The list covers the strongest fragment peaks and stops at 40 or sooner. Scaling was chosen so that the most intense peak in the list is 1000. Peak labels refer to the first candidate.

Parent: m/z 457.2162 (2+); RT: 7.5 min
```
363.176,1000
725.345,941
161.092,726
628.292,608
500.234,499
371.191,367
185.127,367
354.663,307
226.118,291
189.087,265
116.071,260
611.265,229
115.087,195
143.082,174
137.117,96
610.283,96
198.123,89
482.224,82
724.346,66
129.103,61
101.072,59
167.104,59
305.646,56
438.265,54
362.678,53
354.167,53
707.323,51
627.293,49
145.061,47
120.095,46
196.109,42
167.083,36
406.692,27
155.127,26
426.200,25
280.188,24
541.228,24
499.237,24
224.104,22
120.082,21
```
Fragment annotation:
185.127,y1 +R(+10)
371.191,y3 +GE
500.234,y4 +E
628.292,y5 +Q
725.345,y6 +P
363.176,y6++
406.692,y7++ +S
189.087,b2 +TS
354.167,y3-NH3
482.224,y4-H2O
610.283,y5-H2O
611.265,y5-NH3
305.646,y5-H2O++
354.663,y6-NH3++
161.092,a2
198.123,internal-PQ-CO
226.118,internal-PQ
541.228,internal-PQEGE
101.072,Imm-Q
Proposed peptide: TSPQEGER(+10)
Confidence in the match: very strong
Modified residues: a heavy SILAC label on R8
Molecular formula: C29[13C]6H58N8[15N]4O16
Mass error: +0.2 ppm
Explained intensity: 81%
Backbone bonds with an ion: 6 of 7
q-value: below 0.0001
Species: Homo sapiens
Neutral mass: 912.418 Da

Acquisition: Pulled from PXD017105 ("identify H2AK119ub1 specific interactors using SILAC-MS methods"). The sample analysed here came from Homo sapiens. The sample: strain: HEK293T; material: nuclear extract pull-down; extract: mononucleosome pull-down, in-gel digest; bait: H2AK119ub1 mononucleosome and unmodified H2A mononucleosome mixed. Digested with trypsin. The instrument in this experiment was Q Exactive; ions were fragmented by HCD.